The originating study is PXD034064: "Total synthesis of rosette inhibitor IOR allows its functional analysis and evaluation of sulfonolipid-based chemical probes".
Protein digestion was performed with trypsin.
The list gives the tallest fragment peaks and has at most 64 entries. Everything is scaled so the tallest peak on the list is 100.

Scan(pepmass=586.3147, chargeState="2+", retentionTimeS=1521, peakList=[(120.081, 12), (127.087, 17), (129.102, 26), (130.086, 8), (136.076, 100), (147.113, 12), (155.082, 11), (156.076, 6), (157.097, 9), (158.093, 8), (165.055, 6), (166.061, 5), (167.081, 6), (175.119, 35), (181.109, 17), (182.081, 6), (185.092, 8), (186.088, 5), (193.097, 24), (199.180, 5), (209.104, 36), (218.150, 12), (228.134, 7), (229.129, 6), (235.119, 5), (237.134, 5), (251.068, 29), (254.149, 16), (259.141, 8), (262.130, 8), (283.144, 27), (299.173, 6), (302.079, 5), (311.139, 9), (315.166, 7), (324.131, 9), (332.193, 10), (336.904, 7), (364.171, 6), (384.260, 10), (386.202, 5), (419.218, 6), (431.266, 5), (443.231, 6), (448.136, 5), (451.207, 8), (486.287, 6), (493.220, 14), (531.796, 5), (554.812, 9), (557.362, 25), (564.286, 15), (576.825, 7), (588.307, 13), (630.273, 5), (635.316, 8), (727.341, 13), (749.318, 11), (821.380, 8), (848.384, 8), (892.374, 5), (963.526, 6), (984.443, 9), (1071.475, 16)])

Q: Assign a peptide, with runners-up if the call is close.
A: HAAGNIYINAK - 99%

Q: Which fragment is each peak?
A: {"y1": 147.113, "y2": 218.150, "y3": 332.193, "y9": 963.526, "b2": 209.104, "b5": 451.207, "b6": 564.286, "b7": 727.341, "y1-H2O": 129.102, "y1-NH3": 130.086, "y3-NH3": 315.166, "b3-H2O": 262.130, "a2": 181.109, "INA internal": 299.173, "Y immonium": 136.076}

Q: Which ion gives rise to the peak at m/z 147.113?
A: The peak at m/z 147.113 comes from y1, that is, the last residue (K), charge 1+.

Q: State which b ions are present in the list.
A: b2, b5, b6 and b7.

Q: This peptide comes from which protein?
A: Multifunctional fusion protein (PTSG_10155, F2UQG6, Salpingoeca rosetta), residues 505 to 515.

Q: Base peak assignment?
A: The signal at m/z 136.076 is annotated Y immonium: the immonium ion of tyrosine.